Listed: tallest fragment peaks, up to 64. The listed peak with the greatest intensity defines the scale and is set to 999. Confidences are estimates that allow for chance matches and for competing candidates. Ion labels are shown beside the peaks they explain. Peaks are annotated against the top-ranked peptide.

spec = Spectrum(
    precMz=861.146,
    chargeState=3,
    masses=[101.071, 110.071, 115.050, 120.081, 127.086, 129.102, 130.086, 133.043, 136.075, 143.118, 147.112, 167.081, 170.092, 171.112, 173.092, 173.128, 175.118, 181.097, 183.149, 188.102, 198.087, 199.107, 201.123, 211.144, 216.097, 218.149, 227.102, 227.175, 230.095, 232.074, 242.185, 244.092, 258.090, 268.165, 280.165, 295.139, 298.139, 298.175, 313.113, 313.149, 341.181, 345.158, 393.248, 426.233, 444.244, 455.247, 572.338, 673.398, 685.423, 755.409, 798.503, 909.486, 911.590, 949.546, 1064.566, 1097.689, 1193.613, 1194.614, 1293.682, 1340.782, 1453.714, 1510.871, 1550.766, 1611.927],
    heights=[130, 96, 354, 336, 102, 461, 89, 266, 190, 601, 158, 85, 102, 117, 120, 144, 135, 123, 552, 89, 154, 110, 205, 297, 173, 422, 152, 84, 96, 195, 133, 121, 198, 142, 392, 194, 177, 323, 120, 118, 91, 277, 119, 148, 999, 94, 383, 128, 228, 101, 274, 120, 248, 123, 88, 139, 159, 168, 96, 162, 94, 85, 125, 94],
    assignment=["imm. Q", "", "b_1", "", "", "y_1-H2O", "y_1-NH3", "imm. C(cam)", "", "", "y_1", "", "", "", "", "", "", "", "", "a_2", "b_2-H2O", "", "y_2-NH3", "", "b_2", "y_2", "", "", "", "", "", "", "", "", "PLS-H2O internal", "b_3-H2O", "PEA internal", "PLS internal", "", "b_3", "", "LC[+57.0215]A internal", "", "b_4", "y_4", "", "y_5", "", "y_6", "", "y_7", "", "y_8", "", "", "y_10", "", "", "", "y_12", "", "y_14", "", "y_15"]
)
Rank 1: [+43.0058]-ATPLSLC[+57.0215]ALTAVDQSVLLLKPEAK (0.90)
Modified residues: carbamylation on the N-terminus and carbamidomethylation on C7
Monoisotopic mass: 2580.4197 Da
Cleavages seen: 15 of 23
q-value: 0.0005
Order not shown by the fragments: S5-L9, A11-V12, D13-Q14, S15-V16, P21-E22

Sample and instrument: Species of origin: Rattus norvegicus. Conditions of this sample: method: nanoLC-MS/MS, data-dependent acquisition, label-free. Digestion enzyme: trypsin.